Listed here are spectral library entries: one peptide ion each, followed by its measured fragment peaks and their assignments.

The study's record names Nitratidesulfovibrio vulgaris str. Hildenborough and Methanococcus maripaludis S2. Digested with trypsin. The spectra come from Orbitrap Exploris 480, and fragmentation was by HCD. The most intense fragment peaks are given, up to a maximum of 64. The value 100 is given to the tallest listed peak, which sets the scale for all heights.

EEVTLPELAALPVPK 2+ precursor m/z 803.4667
> 102.055	5 [a1]
> 110.072	9
> 120.081	12
> 129.103	15 [y1-H2O]
> 136.076	6
> 169.134	5 [int. PV-CO]
> 173.129	4 [int. VT-CO]
> 175.120	5
> 183.114	6 [int. VT-H2O]
> 186.125	3
> 187.145	4 [int. TL-CO]
> 197.129	6 [int. PV]
> 201.124	8 [int. VT]
> 209.141	3
> 215.140	6 [int. TL]
> 227.104	5 [int. PE]
> 231.098	8 [a2]
> 237.136	4
> 241.083	6 [b2-H2O]
> 243.135	4 [int. EL]
> 244.166	21 [y2]
> 259.093	32 [b2]
> 312.156	9
> 326.172	4
> 340.145	7
> 340.200	4
> 358.163	12 [b3]
> 411.227	4 [int. PELA]
> 423.188	29
> 426.227	4
> 440.289	28 [y4]
> 441.202	32 [b4-H2O]
> 455.214	8
> 459.209	12 [b4]
> 473.225	6
> 482.262	10 [int. PELAA]
> 517.818	8 [y10++]
> 526.287	4
> 536.274	3
> 544.304	4 [a5]
> 553.373	7 [y5]
> 554.283	11 [b5-H2O]
> 567.354	5
> 572.293	4 [b5]
> 595.349	15 [int. PELAAL]
> 624.414	5 [y6]
> 655.392	8
> 678.388	5
> 695.452	7 [y7]
> 718.877	5
> 729.872	5
> 769.437	5
> 786.416	4
> 791.476	8
> 808.541	6
> 814.924	12
> 871.470	7
> 897.502	5
> 928.021	4
> 963.531	4
> 1034.629	100 [y10]
> 1147.714	9 [y11]
> 1240.634	4
> 1248.761	11 [y12]
Confidence: very high